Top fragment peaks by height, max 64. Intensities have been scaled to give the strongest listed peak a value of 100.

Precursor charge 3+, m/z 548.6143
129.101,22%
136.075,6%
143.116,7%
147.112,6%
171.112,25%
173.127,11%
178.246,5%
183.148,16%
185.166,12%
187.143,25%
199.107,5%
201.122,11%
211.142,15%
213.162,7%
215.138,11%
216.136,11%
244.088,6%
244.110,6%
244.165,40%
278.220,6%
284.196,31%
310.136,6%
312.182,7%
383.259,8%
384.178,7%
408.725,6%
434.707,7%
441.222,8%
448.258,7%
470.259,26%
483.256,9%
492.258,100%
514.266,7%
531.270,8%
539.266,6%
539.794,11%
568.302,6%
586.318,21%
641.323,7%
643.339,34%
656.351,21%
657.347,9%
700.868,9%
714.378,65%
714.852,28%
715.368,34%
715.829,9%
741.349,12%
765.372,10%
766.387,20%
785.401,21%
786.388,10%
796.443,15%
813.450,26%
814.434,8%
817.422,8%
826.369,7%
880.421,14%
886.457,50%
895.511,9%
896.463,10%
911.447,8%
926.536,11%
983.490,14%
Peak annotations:
| m/z | ion |
|---|---|
| 312.182 | y2 |
| 441.222 | y3 |
| 741.349 | y5 |
| 911.447 | y7 |
| 641.323 | y10++ |
| 714.852 | y11++ |
| 216.136 | b2 |
| 199.107 | b2-NH3 |
| 715.368 | b6-H2O |
| 886.457 | b8-NH3 |
| 136.075 | imm Y |
Proposed sequence: SKFEQLGIHYEHR
Chance of being right: 99%
Chemical formula: C74H110N22O21
Error: -0.3 ppm
Share of listed intensity explained: 18%
Neutral mass: 1642.821 Da
Residues the ladder does not order: S1-K2, E4-L6, G7-I8, H9-Y10, H12-R13

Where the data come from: The sample: organism: Saccharomyces cerevisiae. Proteins were subjected to digestion with trypsin. Peptide fragmentation: HCD.